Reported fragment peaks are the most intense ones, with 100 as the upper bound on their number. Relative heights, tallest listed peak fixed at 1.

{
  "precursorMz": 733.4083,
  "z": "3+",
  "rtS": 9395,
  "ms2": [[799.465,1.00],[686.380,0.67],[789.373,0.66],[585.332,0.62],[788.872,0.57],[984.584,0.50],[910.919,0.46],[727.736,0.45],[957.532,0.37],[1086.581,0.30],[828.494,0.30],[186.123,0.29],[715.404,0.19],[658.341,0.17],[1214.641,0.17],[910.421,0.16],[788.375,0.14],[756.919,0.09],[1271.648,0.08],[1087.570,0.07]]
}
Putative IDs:
1. RASILSSIEEQGKLTPELAR, probability 0.90
Modified residues: none | Calculated monoisotopic mass: 2197.2066 Da | Mass error: -1.6 ppm | Intensity explained: 69% | Bond coverage: 9 of 19 | Species: Pseudomonas putida | Neutral mass: 2197.203 Da | Order taken from the database: R1-S7, P16-R20
Assigned peaks:
* 186.12 = int(GK)
* 585.33 = y5
* 686.38 = y6
* 715.40 = b7
* 727.74 = precursor-NH3+++
* 756.92 = b14++
* 799.47 = y7
* 828.49 = b8
* 957.53 = b9
* 984.58 = y9
* 1086.58 = b10
* 1214.64 = b11
* 1271.65 = b12

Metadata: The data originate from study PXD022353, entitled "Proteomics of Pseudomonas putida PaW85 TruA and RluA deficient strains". Source organism: Pseudomonas putida KT2440. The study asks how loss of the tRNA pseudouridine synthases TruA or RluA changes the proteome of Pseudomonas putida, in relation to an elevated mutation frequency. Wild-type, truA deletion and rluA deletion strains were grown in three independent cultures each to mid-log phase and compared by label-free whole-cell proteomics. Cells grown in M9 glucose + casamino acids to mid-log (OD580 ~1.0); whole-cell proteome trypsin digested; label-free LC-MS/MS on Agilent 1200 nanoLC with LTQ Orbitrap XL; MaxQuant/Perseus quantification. Recorded for this sample: strain: PaW85 (KT2440 isogenic); material: whole cells; genotype: rluA deletion; medium: M9 glucose + casamino acids; time: mid-log phase. The digesting enzyme was trypsin. The instrument was LTQ Orbitrap XL.